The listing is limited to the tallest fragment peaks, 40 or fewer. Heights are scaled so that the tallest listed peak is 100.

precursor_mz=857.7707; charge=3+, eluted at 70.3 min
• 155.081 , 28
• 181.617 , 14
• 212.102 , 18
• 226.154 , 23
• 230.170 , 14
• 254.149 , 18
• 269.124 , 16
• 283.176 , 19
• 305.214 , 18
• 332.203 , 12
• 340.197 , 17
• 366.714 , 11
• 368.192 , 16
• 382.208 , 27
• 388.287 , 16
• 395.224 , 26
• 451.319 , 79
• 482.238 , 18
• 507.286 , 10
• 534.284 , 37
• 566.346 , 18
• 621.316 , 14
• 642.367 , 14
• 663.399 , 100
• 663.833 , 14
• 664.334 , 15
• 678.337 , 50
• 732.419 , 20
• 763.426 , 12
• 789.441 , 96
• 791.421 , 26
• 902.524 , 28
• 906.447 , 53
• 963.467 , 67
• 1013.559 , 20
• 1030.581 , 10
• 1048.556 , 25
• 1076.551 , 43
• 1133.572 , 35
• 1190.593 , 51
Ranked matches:
- [TMTpro]-GGDSGLDGLGGPGVQLGS[Phospho]PDK[TMTpro]	99%
Explained intensity: 83%
Protein: Pygopus homolog 1 (PYGO1, Q9Y3Y4)
Position in protein: 17-37
Protein's organism: Homo sapiens
Residues the ladder does not order: G1-D3, P12-S18
What each peak is: 155.081 (int(GP)) | 212.102 (int(GGP)) | 254.149 (int(PGV)) | 269.124 (int(GGPG)) | 305.214 (whole tag) | 332.203 (y3++) | 366.714 (y4-H3PO4++) | 382.208 (int(PGVQ)) | 395.224 (y5-H3PO4++) | 451.319 (y1) | 534.284 (b3) | 566.346 (y2) | 621.316 (b4) | 642.367 (y10-H3PO4++) | 663.399 (y3) | 678.337 (b5) | 732.419 (y4-H3PO4) | 763.426 (a6) | 789.441 (y5-H3PO4) | 791.421 (b6) | 902.524 (y6-H3PO4) | 906.447 (b7) | 963.467 (b8) | 1030.581 (y7-H3PO4) | 1048.556 (a9) | 1076.551 (b9) | 1133.572 (b10) | 1190.593 (b11)

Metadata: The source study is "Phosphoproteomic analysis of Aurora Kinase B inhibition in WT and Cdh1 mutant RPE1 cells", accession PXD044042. The sample originates from Homo sapiens. Conditions of this sample: strain: RPE1; material: cells; tmt mix: wild type and Cdh1 mutant, barasertib and untreated. The proteins were cleaved with trypsin. Measured on Orbitrap Eclipse (HCD).